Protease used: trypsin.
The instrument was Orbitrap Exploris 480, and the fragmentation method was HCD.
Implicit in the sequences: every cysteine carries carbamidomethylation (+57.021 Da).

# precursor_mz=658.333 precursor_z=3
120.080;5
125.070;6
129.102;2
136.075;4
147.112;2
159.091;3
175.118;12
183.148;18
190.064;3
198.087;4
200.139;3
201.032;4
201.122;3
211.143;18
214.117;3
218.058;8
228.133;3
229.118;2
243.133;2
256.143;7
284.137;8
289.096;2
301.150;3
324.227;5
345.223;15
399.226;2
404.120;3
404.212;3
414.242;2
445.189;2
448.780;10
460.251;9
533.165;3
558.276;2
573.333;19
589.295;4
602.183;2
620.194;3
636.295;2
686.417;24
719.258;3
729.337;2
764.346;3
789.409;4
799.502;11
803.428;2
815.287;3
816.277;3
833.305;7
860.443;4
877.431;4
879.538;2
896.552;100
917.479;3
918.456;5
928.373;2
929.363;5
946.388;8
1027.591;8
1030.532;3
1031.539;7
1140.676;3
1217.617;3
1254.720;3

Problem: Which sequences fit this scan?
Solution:
1. GCADESVNLMPLILDAVR | 0.99

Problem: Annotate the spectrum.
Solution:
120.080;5 ?
125.070;6 ?
129.102;2 ?
136.075;4 ?
147.112;2 ?
159.091;3 ?
175.118;12 y1
183.148;18 int(PL-CO)
190.064;3 a2
198.087;4 ?
200.139;3 int(NL-CO)
201.032;4 ?
201.122;3 int(LD-CO)
211.143;18 int(PL)
214.117;3 int(VN)
218.058;8 b2
228.133;3 int(NL)
229.118;2 int(LD)
243.133;2 ?
256.143;7 ?
284.137;8 ?
289.096;2 b3
301.150;3 int(SVN)
324.227;5 int(PLI)
345.223;15 y3
399.226;2 ?
404.120;3 b4
404.212;3 ?
414.242;2 ?
445.189;2 ?
448.780;10 y8²⁺
460.251;9 y4
533.165;3 b5
558.276;2 ?
573.333;19 y5
589.295;4 ?
602.183;2 b6-H2O
620.194;3 b6
636.295;2 ?
686.417;24 y6
719.258;3 b7
729.337;2 ?
764.346;3 ?
789.409;4 ?
799.502;11 y7
803.428;2 ?
815.287;3 ?
816.277;3 b8-NH3
833.305;7 b8
860.443;4 ?
877.431;4 ?
879.538;2 ?
896.552;100 y8
917.479;3 ?
918.456;5 ?
928.373;2 b9-H2O
929.363;5 b9-NH3
946.388;8 b9
1027.591;8 y9
1030.532;3 ?
1031.539;7 ?
1140.676;3 y10
1217.617;3 ?
1254.720;3 y11

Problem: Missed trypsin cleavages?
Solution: There are none.

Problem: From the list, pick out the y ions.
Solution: y1, y3, y4, y5, y6, y7, y8, y9, y10 and y11.